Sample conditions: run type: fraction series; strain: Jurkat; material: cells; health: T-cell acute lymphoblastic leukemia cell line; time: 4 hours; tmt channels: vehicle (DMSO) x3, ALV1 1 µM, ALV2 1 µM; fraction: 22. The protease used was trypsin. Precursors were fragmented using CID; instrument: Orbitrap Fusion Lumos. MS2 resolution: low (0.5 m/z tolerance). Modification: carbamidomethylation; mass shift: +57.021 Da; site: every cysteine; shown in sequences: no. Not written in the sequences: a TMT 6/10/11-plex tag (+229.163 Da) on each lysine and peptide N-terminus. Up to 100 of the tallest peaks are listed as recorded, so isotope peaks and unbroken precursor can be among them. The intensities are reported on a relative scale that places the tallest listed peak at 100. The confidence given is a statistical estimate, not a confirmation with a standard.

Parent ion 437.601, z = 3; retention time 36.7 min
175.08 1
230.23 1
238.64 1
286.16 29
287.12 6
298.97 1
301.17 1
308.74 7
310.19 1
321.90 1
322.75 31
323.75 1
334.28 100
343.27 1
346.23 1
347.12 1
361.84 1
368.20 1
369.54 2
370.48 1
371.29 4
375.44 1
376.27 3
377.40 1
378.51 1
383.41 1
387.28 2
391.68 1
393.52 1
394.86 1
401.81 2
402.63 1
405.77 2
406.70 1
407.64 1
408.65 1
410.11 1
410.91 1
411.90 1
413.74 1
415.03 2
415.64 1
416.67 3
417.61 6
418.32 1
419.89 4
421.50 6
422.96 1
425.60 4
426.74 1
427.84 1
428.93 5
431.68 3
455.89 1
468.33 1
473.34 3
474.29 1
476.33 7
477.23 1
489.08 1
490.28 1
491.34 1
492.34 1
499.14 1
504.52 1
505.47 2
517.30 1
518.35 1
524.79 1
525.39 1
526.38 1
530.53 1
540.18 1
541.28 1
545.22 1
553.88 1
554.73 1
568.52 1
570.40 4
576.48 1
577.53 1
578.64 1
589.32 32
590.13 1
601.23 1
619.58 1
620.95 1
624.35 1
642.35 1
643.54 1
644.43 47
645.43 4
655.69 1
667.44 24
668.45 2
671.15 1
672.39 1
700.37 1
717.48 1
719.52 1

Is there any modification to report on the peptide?
Yes, report oxidation on M2.

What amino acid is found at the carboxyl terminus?
K, that is, lysine.

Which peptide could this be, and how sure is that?
VM(+15.99)PAPPPK
P(correct): 0.99
Alternative assignments: nothing close

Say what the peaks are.
376.27 = y1, 473.34 = y2, 570.40 = y3, 286.16 = y3^2+, 667.44 = y4, 334.28 = y4^2+, 476.33 = b2, 644.43 = b4, 322.75 = b4^2+, 371.29 = b5^2+, 419.89 = b6^2+, 377.40 = y1 13C, 474.29 = y2 13C, 477.23 = b2 13C, 645.43 = b4 13C, 668.45 = y4 13C